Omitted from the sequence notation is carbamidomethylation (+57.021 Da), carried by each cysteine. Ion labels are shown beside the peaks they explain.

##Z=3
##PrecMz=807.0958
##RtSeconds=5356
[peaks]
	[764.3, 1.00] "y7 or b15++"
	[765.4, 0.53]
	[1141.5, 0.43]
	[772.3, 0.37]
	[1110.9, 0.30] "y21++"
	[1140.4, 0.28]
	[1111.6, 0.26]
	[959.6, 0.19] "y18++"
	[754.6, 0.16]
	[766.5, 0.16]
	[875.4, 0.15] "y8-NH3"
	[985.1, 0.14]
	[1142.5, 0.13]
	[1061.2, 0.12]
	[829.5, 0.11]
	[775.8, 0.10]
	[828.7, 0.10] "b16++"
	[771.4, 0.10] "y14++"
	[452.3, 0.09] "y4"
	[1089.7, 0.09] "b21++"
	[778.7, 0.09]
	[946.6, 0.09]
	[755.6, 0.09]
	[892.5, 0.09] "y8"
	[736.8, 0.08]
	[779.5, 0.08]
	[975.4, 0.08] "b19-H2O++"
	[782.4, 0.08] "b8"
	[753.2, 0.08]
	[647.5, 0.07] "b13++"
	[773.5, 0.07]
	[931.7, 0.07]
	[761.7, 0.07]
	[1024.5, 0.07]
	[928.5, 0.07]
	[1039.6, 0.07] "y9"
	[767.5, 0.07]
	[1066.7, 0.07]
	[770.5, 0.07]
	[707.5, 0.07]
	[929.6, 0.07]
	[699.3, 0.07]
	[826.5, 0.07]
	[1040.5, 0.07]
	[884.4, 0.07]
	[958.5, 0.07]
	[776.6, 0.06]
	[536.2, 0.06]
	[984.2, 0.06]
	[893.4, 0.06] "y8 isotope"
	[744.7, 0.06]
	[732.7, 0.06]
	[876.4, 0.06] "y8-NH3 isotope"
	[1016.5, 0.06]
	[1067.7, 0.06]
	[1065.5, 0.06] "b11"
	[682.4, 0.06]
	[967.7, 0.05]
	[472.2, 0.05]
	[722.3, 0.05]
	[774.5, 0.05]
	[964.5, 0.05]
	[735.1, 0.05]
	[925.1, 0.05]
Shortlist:
- VVSSEGGR(+10)PSVDLSFQPSQPLSK(+8), 0.99
Mods: a heavy SILAC label on R8 and a heavy SILAC label on K23
Chemical formula: C92[13C]12H169N23[15N]6O36
Bond coverage: 11 of 22
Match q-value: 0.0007
Protein: Tuberin (TSC2, P49815)

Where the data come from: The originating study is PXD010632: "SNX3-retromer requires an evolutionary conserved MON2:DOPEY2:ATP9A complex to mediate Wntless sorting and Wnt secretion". The sample under study is from Homo sapiens. Sample details: strain: RPE-1; material: cell lysate; extract: GFP nanotrap immunoprecipitation; silac channels: GFP (light), GFP-SNX3 (medium), GFP-SNX12 (heavy). Proteins were cut into peptides with trypsin. Fragmentation: CID; instrument: LTQ Orbitrap Velos. Expect fragment mass errors of up to 0.5 m/z.